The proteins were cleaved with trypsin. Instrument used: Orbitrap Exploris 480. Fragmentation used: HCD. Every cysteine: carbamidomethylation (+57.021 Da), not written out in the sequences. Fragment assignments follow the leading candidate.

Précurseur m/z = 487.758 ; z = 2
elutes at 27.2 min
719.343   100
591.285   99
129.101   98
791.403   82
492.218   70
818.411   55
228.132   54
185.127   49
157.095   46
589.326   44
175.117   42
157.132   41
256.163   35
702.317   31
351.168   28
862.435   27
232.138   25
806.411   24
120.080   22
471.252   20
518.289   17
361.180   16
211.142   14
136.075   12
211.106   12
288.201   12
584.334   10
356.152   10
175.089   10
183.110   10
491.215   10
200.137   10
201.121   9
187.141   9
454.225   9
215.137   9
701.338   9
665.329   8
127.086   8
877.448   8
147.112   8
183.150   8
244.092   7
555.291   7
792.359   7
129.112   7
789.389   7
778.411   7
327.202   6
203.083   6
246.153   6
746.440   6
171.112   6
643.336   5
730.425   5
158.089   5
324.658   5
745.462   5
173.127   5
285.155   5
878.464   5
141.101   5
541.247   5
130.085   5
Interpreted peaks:
  175.117 y1
  232.138 y2
  361.180 y3
  492.218 y4
  591.285 y5
  719.343 y6
  818.411 y7
  157.095 b2
  256.163 b3
  158.089 y1-NH3
  701.338 y6-H2O
  702.317 y6-NH3
  351.168 y6-H2O++
  129.101 a2
  200.137 internal VQ-CO
  228.132 internal VQ
  327.202 internal VVQ
  129.112 Imm-R
Proposed sequence: GVVQVMEGR [0.99]
Molecular formula: C40H71N13O13S
Measured neutral mass: 973.501 Da